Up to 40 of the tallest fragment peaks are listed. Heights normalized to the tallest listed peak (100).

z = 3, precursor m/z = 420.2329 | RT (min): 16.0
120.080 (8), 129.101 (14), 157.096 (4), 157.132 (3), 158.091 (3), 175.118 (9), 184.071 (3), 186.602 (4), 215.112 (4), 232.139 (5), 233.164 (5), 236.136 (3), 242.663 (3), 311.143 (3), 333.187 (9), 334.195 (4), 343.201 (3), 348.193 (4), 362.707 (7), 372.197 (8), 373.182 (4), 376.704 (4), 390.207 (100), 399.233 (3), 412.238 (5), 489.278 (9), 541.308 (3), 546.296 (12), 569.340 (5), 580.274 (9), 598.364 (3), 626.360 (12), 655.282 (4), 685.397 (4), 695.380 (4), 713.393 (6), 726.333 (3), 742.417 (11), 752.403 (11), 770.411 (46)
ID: LRELGGSGVGTGR
Reliability: 0.99
Not ruled out: -
PTMs: none
Elemental formula: C51H91N19O18
Calculated monoisotopic mass: 1257.6789 Da
Intensity explained: 83%
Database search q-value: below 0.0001
Protein match: Ubiquitin carboxyl-terminal hydrolase 47 (CELE_T05H10.1, Q22240)
Position in protein: 1129-1141
Taxon: Caenorhabditis elegans
Fragment annotation:
internal-GV-CO	129.10
internal-GV	157.10
y1-NH3	158.09
y1	175.12
y4-H2O 2+	186.60
y2-NH3	215.11
y2	232.14
y5-H2O 2+	236.14
y3	333.19
b7-H2O 2+	348.19
y4-H2O	372.20
y4-NH3	373.18
b8-H2O 2+	376.70
y4	390.21
b3	399.23
y5	489.28
y6	546.30
b5	569.34
a6	598.36
b6	626.36
a7	685.40
b7-H2O	695.38
b7	713.39
a8	742.42
b8-H2O	752.40
b8	770.41

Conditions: Sample origin: Caenorhabditis elegans. The sample: material: embryos; treatment: heat stress (26 °C); extract: GFP-Trap immunoprecipitation. Digestion enzyme: trypsin. MS/MS on Orbitrap Exploris 480, fragmentation by HCD.